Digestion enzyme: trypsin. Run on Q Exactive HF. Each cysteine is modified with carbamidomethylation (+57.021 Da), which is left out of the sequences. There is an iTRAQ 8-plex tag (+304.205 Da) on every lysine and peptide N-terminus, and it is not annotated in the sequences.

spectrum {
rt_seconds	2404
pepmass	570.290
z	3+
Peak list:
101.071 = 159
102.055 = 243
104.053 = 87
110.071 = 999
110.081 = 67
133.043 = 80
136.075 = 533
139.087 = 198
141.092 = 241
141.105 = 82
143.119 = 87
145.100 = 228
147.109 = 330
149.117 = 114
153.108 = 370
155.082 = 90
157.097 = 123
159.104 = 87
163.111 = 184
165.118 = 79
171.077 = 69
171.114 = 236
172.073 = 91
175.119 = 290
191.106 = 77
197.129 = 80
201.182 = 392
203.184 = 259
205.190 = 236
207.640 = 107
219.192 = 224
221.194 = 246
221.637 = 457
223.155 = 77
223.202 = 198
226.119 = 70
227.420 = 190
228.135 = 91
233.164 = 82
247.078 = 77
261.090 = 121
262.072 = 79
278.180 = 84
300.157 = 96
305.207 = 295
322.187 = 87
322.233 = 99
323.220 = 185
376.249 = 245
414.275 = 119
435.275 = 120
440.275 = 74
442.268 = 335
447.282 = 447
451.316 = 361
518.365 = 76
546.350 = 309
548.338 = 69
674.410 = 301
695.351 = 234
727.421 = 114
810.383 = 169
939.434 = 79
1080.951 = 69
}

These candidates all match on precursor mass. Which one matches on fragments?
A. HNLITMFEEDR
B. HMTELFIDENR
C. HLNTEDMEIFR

C, which is HLNTEDMEIFR. How many b and y ions does each candidate match? 3 for A, 3 for B and 9 for C.

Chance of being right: 99%
Peak identities: 102.06 (E immonium), 104.05 (M immonium), 110.07 (H immonium), 175.12 (y1), 221.64 (b1^2+), 278.18 (b2^2+), 322.19 (y2), 414.28 (a1), 435.28 (y3), 442.27 (b1), 695.35 (y5), 810.38 (y6), 939.43 (y7)